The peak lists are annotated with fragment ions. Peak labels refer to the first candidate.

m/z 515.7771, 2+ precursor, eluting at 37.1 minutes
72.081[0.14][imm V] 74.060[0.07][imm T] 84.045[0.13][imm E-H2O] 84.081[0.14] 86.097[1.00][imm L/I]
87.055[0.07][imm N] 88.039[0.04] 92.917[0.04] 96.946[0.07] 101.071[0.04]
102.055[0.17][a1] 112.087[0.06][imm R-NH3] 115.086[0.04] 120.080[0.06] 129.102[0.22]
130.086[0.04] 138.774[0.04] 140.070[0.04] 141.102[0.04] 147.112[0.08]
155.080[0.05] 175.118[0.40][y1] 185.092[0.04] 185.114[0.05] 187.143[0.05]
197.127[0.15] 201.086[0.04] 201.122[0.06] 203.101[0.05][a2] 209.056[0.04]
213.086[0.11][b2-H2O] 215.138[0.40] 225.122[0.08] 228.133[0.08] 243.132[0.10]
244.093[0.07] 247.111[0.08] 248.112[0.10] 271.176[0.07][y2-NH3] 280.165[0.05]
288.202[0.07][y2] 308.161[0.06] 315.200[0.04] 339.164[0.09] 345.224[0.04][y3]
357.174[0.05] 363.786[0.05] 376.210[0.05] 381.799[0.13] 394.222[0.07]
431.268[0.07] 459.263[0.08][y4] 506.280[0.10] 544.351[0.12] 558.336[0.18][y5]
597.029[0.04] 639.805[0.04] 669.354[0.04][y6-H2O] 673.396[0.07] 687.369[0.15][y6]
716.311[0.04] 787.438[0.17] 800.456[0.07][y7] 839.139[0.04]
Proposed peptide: ETLEVNGLR
How sure: high
Precursor error: -5.6 ppm
Intensity explained: 45%
Bond coverage: 7 of 8
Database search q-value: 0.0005
Protein's organism: Nitrospira moscoviensis
Measured neutral mass: 1029.540 Da

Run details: The material is from Nitrospira moscoviensis. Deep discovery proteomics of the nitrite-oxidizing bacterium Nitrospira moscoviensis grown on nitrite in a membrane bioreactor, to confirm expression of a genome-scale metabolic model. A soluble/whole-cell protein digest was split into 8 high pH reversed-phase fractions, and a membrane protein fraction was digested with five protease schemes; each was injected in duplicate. Experimental condition: run type: fraction series; strain: M-1; genome: NZ_CP011801.1; material: cells; medium: NOB mineral salts medium with nitrite; setting: membrane bioreactor, steady state; extract: soluble protein fraction, high pH reversed-phase fractionated; fraction: high pH fraction 2. The protein sample was treated with trypsin for digestion. The spectra were recorded on Q Exactive.